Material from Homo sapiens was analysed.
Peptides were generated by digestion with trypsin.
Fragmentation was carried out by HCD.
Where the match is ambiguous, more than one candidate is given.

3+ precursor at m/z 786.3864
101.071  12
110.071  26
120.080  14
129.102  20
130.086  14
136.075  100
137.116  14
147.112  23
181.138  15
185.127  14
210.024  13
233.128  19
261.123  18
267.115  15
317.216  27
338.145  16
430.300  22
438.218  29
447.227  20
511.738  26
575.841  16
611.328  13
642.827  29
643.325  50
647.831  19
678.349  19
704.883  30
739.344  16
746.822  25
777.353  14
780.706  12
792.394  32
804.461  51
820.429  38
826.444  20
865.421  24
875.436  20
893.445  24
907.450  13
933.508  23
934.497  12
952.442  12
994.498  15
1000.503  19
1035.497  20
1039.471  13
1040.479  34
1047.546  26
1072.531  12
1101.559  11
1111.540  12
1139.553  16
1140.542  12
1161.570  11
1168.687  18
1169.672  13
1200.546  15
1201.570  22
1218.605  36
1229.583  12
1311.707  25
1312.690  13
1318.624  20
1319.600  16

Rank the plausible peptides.
RLTGSYNTM[+15.9949]VGNNEGSMVLGLK (confidence 99%)

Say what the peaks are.
129.102: y1-H2O, 130.086: y1-NH3, 136.075: Y immonium, 147.112: y1, 317.216: y3, 430.300: y4, 438.218: b8-H2O(2+), 447.227: b8(2+), 511.738: b9-H2O(2+), 678.349: b6, 777.353: b14(2+), 780.706: precursor-NH3(3+), 792.394: b7, 804.461: y8, 875.436: b8-H2O, 893.445: b8, 933.508: y9, 1035.497: y20-H2O(2+), 1040.479: b9, 1047.546: y10, 1139.553: b10, 1201.570: y12-NH3, 1218.605: y12

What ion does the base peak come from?
m/z 136.075 is labelled Y immonium, which refers to the immonium ion of tyrosine.